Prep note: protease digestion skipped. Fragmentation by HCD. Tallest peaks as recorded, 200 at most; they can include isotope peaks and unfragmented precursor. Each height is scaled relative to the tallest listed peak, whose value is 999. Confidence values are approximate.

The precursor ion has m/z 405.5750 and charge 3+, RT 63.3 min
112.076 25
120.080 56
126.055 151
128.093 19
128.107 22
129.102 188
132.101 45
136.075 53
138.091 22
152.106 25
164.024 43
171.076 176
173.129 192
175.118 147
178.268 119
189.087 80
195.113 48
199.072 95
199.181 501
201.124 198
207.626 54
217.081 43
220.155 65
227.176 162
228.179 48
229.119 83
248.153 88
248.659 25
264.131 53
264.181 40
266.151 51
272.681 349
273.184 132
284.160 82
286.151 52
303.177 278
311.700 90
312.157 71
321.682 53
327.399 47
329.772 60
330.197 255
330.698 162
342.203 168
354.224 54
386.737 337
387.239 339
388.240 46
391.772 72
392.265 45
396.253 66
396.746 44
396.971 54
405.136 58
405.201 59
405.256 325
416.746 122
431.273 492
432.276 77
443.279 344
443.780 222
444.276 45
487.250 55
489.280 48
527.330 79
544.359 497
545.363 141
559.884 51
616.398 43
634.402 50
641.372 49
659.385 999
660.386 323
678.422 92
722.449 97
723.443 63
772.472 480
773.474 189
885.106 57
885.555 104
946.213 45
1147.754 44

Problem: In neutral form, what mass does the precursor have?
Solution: 1213.703 Da, i.e. (m/z − 1.00728) × 3.

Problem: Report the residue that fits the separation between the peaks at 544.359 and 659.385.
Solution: The spacing comes out at 115.026. That corresponds to aspartate (D), residue mass 115.027.

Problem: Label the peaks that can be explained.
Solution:
- y1 +R, 175.118
- y2 +Q, 303.177
- y3 +K, 431.273
- y4 +I, 544.359
- y4++, 272.681
- y5 +D, 659.385
- y5++, 330.197
- y6 +L, 772.472
- y6++, 386.737
- y7 +L, 885.555
- y7++, 443.279
- b2 +ES, 217.081
- y2-NH3, 286.151
- y3-NH3++, 207.626
- y4-NH3, 527.330
- y5-H2O, 641.372
- y5-NH3++, 321.682
- b2-H2O, 199.072
- b3-H2O, 312.157
- a2, 189.087
- int SI-CO, 173.129
- int IL-CO, 199.181
- int SI, 201.124
- int IL, 227.176
- int LD, 229.119
- int LLD, 342.203
- int IL M+1, 228.179
- y4++ M+1, 273.184
- y5++ M+1, 330.698
- y6++ M+1, 387.239
- y3 M+1, 432.276
- y7++ M+1, 443.780
- y4 M+1, 545.363
- y5 M+1, 660.386
- y6 M+1, 773.474

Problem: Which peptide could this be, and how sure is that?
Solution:
#1 ESILLDIKQR - 0.99

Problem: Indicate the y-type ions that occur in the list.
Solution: y1, y2, y3, y4, y5, y6 and y7.

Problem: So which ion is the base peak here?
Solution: At m/z 659.385: y5, corresponding to the last 5 residues (DIKQR), charge 1+.